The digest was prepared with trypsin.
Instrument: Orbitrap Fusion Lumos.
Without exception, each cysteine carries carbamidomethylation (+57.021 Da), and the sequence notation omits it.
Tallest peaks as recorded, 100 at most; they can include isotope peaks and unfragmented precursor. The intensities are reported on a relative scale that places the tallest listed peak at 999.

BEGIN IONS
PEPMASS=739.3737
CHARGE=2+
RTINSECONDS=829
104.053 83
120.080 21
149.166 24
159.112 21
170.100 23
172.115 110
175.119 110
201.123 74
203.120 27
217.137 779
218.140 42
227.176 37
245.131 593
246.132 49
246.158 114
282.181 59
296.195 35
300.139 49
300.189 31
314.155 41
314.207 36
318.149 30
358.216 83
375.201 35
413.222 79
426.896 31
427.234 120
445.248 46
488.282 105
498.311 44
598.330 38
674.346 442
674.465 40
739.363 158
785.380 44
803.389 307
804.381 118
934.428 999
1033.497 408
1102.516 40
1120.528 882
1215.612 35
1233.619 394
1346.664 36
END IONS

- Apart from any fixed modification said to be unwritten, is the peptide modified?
  Nope.

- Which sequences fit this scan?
    MLLSVMEGELEAR (99%)

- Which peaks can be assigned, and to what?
  104.053 = immonium M; 175.119 = y(1); 201.123 = LS internal; 217.137 = a(2); 218.140 = a(2) 13C; 227.176 = LL internal; 245.131 = b(2); 246.158 = y(2); 296.195 = LLS-H2O internal; 300.139 = SVM-H2O internal; 314.207 = LLS internal; 318.149 = SVM internal; 358.216 = b(3); 375.201 = y(3); 427.234 = b(4)-H2O; 445.248 = b(4); 488.282 = y(4); 674.346 = y(6); 785.380 = y(7)-H2O; 803.389 = y(7); 934.428 = y(8); 1033.497 = y(9); 1102.516 = y(10)-H2O; 1120.528 = y(10); 1215.612 = y(11)-H2O; 1233.619 = y(11)

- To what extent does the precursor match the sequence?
  Error +0.8 ppm vs. calculated m/z 739.3731.

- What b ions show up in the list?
  b2, b3 and b4.

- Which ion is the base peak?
  At m/z 934.428: y(8), corresponding to the last 8 residues (MEGELEAR), charge 1+.